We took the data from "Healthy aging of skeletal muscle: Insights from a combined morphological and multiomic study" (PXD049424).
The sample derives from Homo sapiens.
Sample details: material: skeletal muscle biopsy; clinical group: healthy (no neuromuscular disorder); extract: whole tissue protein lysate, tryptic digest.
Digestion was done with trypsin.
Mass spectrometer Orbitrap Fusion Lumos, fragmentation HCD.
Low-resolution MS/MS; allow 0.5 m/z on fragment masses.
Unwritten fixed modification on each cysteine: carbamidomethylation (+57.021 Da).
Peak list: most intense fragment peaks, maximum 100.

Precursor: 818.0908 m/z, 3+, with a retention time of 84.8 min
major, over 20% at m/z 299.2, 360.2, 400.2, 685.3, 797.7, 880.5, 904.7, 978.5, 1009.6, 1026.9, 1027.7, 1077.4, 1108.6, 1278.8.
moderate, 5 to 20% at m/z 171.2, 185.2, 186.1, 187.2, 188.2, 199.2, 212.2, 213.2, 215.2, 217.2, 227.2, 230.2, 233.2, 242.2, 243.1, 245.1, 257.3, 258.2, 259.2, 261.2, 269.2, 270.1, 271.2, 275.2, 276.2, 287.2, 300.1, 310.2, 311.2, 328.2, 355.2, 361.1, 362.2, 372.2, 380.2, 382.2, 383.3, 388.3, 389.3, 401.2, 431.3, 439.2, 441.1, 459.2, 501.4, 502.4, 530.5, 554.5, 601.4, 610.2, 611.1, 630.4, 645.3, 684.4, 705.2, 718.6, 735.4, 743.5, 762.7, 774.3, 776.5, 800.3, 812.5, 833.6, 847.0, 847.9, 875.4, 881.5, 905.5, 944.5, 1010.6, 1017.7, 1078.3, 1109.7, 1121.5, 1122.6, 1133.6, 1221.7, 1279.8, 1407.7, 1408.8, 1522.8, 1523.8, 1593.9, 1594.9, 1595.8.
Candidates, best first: no peptide assigned